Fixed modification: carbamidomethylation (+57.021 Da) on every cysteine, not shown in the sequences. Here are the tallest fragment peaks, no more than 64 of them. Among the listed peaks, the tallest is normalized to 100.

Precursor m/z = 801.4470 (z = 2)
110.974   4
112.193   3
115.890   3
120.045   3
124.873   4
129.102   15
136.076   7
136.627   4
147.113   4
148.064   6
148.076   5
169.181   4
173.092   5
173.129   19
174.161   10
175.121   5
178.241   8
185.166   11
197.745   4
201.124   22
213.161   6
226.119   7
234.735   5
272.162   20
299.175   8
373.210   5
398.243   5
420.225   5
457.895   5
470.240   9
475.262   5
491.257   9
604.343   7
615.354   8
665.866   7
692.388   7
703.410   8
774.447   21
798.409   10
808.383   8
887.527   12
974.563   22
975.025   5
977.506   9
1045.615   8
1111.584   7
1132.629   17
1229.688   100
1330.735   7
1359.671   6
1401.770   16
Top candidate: SIATPSASIAVIAGTSR, 99%
Modified residues: none | Backbone bonds with an ion: 13 of 16 | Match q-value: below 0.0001 | Measured neutral mass: 1600.879 Da | Order taken from the database: S1-I2, G14-S16
Peak labels: 1229.688 -> y13, 974.563 -> y10, 201.124 -> b2, 774.447 -> y8, 272.162 -> b3, 173.129 -> a2, 1132.629 -> y12, 1401.770 -> y15, 887.527 -> y9, 185.166 -> int. VI-CO, 491.257 -> y5, 703.410 -> y7, 615.354 -> y13^2, 1045.615 -> y11, 604.343 -> y6, 692.388 -> y15-H2O^2, 1330.735 -> y14, 665.866 -> y14^2, 213.161 -> int. VI, 373.210 -> b4, 173.092 -> int. AT, 420.225 -> y4, 175.121 -> y1

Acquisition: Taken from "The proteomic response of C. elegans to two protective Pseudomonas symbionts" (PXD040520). The sample analysed here came from Caenorhabditis elegans. Protease used: trypsin. Instrument: Orbitrap Fusion Lumos, HCD.